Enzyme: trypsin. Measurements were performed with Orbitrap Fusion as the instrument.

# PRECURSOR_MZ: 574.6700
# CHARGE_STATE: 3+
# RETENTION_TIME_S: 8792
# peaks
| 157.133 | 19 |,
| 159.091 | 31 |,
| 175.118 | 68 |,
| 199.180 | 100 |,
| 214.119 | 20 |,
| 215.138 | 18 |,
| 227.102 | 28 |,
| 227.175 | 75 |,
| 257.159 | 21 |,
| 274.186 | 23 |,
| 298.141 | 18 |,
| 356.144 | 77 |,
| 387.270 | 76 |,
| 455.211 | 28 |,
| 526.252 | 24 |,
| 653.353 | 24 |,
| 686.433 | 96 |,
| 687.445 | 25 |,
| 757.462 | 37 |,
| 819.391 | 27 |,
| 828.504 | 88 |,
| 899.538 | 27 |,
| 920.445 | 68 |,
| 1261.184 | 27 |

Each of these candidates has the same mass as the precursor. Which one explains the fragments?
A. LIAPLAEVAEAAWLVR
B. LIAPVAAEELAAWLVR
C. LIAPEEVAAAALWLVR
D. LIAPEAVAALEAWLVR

Answer: C
Matching b and y ions: 4 for A, 5 for B, 9 for C and 4 for D.

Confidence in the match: 99%
Annotation:
159.091	immonium W
175.118	y1
199.180	a2
214.119	int. AAA
227.102	int. PE
227.175	b2
257.159	y2-NH3
274.186	y2
298.141	int. APE
356.144	int. PEE
387.270	y3
455.211	int. PEEV
526.252	int. PEEVA
653.353	b6
686.433	y5
757.462	y6
828.504	y7
899.538	y8